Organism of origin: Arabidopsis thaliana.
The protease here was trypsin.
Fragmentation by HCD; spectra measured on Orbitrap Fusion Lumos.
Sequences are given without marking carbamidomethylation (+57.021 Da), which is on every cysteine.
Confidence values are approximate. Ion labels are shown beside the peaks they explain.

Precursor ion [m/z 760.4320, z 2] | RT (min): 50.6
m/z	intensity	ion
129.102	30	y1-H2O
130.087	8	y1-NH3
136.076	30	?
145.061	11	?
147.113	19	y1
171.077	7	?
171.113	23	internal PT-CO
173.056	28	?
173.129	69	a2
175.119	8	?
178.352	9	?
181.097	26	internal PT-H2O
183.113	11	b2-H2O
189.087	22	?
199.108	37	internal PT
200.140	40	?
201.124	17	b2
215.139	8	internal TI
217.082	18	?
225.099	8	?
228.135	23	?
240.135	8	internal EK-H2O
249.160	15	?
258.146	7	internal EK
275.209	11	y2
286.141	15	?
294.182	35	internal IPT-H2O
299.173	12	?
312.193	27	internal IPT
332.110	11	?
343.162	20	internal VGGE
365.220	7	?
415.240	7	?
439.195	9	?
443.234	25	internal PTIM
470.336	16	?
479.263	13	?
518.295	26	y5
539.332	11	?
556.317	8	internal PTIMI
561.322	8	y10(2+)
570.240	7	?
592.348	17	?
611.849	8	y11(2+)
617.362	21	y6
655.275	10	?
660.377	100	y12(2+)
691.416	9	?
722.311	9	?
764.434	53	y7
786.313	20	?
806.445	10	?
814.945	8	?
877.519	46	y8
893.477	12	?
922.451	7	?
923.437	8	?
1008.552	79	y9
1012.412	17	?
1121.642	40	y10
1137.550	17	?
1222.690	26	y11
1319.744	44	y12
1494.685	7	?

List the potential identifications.
#1 SIPTIMIFVGGEKK - 99%

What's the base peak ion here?
m/z 660.377 = y12(2+); the last 12 residues (PTIMIFVGGEKK), charge 2+.